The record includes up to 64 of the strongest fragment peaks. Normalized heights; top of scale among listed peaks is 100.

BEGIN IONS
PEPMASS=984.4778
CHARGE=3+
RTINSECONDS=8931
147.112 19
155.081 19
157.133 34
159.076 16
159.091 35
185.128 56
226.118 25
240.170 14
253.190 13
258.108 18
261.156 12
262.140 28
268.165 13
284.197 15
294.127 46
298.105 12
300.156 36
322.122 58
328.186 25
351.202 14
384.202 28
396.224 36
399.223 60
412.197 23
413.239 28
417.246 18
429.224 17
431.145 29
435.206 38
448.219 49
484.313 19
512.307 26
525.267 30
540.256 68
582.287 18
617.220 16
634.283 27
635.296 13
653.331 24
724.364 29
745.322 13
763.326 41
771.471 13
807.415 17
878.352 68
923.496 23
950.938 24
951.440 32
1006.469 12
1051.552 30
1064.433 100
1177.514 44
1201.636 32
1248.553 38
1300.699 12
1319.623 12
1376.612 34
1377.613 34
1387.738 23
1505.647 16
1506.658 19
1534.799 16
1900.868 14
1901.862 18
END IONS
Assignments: 147.112 y(1); 155.081 int PG; 157.133 a(2); 159.091 W immonium; 185.128 b(2); 226.118 int QP; 258.108 int QE; 262.140 y(2); 268.165 int PGI; 284.197 b(3); 328.186 int LVD; 396.224 int QPGI; 399.223 b(4); 412.197 int WQP; 448.219 y(3); 484.313 a(5); 512.307 b(5); 525.267 int PGIQE; 540.256 int PAGWQ; 582.287 int PGIQEG; 617.220 int WDEE[Carbamidomethyl]; 634.283 y(4); 745.322 y(5)-H2O; 763.326 y(5); 878.352 y(6); 923.496 b(9); 950.938 y(16)++; 951.440 y(16)++ isotope; 1051.552 b(10); 1064.433 y(7); 1177.514 y(8); 1248.553 y(9); 1300.699 b(13)-H2O; 1376.612 y(11); 1377.613 y(11) isotope; 1505.647 y(12); 1506.658 y(12) isotope; 1900.868 y(16); 1901.862 y(16) isotope
Possible sequences: {"ALVDLPAGWQPGIQEGAALWDEE[Carbamidomethyl]WDK": "85%"}
Monoisotopic mass: 2950.4137 Da | Error: -0.7 ppm | Measured neutral mass: 2950.412 Da | Order not fixed by the main ion series: A1-L2, P6-W9, P11-Q14, G16-A17

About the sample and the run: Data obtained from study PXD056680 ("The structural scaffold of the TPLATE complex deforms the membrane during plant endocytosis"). Sample source (organism): Arabidopsis thaliana. Digestion enzyme: trypsin.